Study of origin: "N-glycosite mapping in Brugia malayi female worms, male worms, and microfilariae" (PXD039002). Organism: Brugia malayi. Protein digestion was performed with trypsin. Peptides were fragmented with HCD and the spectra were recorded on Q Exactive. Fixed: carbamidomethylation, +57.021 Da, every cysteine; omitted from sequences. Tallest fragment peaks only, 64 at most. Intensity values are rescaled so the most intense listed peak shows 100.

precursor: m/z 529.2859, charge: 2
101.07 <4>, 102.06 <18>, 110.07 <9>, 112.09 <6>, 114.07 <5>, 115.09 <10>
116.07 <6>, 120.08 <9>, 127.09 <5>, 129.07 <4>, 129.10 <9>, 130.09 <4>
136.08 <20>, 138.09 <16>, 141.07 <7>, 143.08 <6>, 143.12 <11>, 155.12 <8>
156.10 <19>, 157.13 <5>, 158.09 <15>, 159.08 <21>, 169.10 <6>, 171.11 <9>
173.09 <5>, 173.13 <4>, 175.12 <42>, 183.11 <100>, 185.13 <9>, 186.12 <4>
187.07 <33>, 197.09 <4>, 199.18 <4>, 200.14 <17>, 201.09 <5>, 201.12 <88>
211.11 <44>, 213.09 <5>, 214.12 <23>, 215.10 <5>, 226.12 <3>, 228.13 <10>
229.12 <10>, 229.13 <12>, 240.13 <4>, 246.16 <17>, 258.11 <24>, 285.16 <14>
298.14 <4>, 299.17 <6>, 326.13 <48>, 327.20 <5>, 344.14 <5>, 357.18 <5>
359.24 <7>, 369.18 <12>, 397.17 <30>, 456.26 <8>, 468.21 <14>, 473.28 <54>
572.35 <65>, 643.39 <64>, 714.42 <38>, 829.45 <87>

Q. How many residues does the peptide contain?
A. Residue count: 10.

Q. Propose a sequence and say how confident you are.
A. EVDAAVNIAR [99%]

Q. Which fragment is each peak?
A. 201.12 a2; 829.45 y8; 572.35 y5; 643.39 y6; 473.28 y4; 326.13 b3-H2O; 211.11 b2-H2O; 175.12 y1; 714.42 y7; 187.07 int(DA); 397.17 b4-H2O; 258.11 int(DAA); 214.12 int(VN); 159.08 int(DA-CO); 102.06 a1; 246.16 y2; 200.14 int(NI-CO); 158.09 y1-NH3; 468.21 b5-H2O; 285.16 int(AVN); 229.13 y2-NH3; 143.12 int(AV-CO); 115.09 int(AA-CO); 229.12 b2; 228.13 int(NI); 171.11 int(AV); 185.13 int(IA); 456.26 y4-NH3; 359.24 y3; 112.09 immonium R-NH3; 299.17 int(NIA); 143.08 int(AA); 327.20 int(VNI); 357.18 int(VDAA); 157.13 int(IA-CO); 344.14 b3; 215.10 int(VD); 186.12 int(VN-CO)

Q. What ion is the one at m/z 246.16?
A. The ion observed at m/z 246.16 is y2. It represents the last 2 residues (AR), charge 1+.

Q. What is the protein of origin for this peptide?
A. Pyruvate dehydrogenase E1 component subunit alpha (bma-pdha-1.2, A0A0I9N8T4), residues 344 to 353.